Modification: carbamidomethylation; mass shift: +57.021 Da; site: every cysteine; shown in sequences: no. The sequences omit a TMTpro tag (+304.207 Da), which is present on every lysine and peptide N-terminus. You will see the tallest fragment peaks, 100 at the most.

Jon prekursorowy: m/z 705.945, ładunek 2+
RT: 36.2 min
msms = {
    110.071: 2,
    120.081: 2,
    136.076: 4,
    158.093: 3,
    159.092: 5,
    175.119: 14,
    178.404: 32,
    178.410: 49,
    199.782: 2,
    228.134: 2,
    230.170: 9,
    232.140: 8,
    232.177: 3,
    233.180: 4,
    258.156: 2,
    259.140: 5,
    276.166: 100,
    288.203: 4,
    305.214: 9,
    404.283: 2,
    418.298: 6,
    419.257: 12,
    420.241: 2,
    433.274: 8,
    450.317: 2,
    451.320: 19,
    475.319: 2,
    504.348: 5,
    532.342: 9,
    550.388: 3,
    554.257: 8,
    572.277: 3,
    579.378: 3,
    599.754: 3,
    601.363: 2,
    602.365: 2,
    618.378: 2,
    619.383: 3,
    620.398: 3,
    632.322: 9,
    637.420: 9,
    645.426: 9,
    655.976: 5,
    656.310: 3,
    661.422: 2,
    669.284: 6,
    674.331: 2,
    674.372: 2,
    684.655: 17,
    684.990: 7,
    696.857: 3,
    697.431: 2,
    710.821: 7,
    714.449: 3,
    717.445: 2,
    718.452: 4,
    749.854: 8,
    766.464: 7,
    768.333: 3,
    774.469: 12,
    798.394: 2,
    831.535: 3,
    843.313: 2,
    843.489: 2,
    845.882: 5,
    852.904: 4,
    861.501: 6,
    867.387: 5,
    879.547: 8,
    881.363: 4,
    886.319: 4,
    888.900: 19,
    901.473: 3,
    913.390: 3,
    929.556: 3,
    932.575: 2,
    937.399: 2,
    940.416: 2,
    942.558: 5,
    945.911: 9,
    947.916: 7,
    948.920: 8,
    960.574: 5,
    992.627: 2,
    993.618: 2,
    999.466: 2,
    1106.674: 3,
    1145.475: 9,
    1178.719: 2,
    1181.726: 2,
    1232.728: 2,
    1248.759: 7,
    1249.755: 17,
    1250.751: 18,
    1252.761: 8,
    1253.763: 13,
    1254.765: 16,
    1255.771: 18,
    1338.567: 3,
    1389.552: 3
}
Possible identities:
  NILESVK (prob. 99%)
PTMs: only the fixed ones; Chemical formula: C51[13C]14H113N11[15N]4O18; Explained intensity: 18%; Bonds covered: 6 of 6; Protein match: Ribosomal protein S6 kinase beta-2 (RPS6KB2, Q9UBS0); Taxon: Homo sapiens; Precursor neutral mass: 1409.875 Da
Peak annotations: 451.320 is y_1; 550.388 is y_2; 637.420 is y_3; 766.464 is y_4; 879.547 is y_5; 992.627 is y_6; 419.257 is b_1; 532.342 is b_2; 645.426 is b_3; 774.469 is b_4; 861.501 is b_5; 960.574 is b_6; 620.398 is y_3-NH3; 843.489 is b_5-H2O; 942.558 is b_6-H2O; 504.348 is a_2; 932.575 is a_6; 697.431 is precursor-NH3++; 305.214 is cleaved tag

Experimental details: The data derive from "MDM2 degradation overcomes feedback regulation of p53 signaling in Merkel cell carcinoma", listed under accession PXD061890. The sample is from Homo sapiens. Proteolysis: trypsin. Instrument = Orbitrap Fusion Lumos; fragmentation = HCD.